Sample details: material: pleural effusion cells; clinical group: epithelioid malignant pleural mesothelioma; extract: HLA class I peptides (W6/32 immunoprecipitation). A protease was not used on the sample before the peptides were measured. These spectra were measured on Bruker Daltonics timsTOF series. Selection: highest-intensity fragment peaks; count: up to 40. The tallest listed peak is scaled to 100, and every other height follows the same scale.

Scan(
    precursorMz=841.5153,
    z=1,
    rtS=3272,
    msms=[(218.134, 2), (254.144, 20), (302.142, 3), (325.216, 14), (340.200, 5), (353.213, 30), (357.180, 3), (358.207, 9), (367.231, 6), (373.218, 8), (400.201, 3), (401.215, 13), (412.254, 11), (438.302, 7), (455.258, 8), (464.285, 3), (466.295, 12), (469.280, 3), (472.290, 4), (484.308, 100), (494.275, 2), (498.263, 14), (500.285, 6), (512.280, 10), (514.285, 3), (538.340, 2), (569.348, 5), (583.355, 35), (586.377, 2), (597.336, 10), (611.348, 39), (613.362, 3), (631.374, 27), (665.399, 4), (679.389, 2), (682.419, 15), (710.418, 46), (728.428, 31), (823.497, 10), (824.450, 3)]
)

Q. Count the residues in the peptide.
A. 8 residues in total.

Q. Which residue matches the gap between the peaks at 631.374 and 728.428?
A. Gap 97.054: proline (P), residue mass 97.053.

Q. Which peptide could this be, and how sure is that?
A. LPFPGVVL
ID confidence: secure, 99%

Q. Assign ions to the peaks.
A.
int(PGV)	254.144
int(FPG)	302.142
int(PGVV)	353.213
b3	358.207
int(FPGV)	401.215
b4	455.258
y5	484.308
b5-H2O	494.275
int(PFPGV)	498.263
b5	512.280
a6	583.355
int(PFPGVV)	597.336
b6	611.348
y6	631.374
a7	682.419
b7	710.418
y7	728.428
precursor-H2O	823.497

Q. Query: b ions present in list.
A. b3, b4, b5, b6 and b7.

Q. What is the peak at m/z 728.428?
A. At m/z 728.428 the ion is y7, which denotes the last 7 residues (PFPGVVL), charge 1+.